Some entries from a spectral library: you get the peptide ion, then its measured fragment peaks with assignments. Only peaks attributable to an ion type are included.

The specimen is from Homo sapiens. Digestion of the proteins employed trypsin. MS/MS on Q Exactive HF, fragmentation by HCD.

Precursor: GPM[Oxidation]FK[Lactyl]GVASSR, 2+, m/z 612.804
262.1526 (92) (y2)
302.1164 (152) (b3)
349.1837 (200) (y3)
420.2203 (218) (y4)
449.1876 (92) (b4)
576.3102 (1000) (y6)
580.8053 (115) (p-CH4SO 2+)
585.3056 (115) (b5-CH4SO)
776.4230 (430) (y7)
923.5004 (531) (y8)
1070.5249 (131) (y9)
Reliability: probable, 90%

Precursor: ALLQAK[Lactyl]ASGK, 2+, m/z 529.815
291.1665 (332) (y3)
362.2063 (490) (y4)
562.3209 (458) (y5)
633.3563 (1000) (y6)
761.4105 (694) (y7)
874.4950 (720) (y8)
Reliability: probable, 90%

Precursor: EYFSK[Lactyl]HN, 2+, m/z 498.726
265.1176 (524) (a2)
270.1199 (1000) (y2)
470.2371 (312) (y3)
557.2693 (524) (y4)
704.3300 (294) (y5)
Reliability: probable, 90%